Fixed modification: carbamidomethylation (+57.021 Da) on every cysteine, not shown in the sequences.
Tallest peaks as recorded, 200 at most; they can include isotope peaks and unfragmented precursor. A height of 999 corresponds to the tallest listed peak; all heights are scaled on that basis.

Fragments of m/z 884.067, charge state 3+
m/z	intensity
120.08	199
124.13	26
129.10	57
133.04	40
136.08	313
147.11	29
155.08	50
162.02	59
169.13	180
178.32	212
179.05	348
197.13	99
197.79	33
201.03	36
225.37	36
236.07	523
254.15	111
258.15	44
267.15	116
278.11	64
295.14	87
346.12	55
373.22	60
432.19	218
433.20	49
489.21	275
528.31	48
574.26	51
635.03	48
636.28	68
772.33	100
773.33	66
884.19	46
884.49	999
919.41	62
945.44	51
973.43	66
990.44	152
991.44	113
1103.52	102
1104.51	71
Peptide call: FFYDQAFAIYGGVSGLYDFGPVGC, 0.90
Mods: only the fixed ones | Chemical formula: C127H168N26O35S | From protein: Glycine--tRNA ligase (GARS1, P41250) | Residues: 132-155 | Protein's organism: Homo sapiens | Precursor neutral mass: 2649.179 Da
Fragment assignments:
m/z 120.08: imm F
m/z 133.04: imm C(cam)
m/z 136.08: imm Y
m/z 155.08: int. GP
m/z 169.13: int. PV-CO
m/z 179.05: y1
m/z 197.13: int. PV
m/z 236.07: y2
m/z 254.15: int. GPV
m/z 258.15: int. SGL
m/z 267.15: a2
m/z 278.11: int. YGG
m/z 295.14: b2
m/z 432.19: y4
m/z 433.20: y4 M+1
m/z 489.21: y5
m/z 636.28: y6
m/z 772.33: b6
m/z 773.33: b6 M+1
m/z 919.41: b7
m/z 990.44: b8
m/z 991.44: b8 M+1
m/z 1103.52: b9

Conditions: Sample organism: Homo sapiens. FLAG-tagged insulin receptor expressed in HepG2 cells, anti-FLAG magnetic bead pulldown, on-bead trypsin digestion; data-dependent LC-MS/MS on Orbitrap Fusion Lumos with HCD, compared against synthetic standard peptides. Sample details: strain: HepG2; material: cells; genotype: ectopic expression of FLAG-tagged insulin receptor; extract: anti-FLAG immunoprecipitate of insulin receptor, on-bead trypsin digest. Proteolytic enzyme: trypsin. Tandem mass spectra were obtained on Orbitrap Fusion Lumos by means of HCD fragmentation.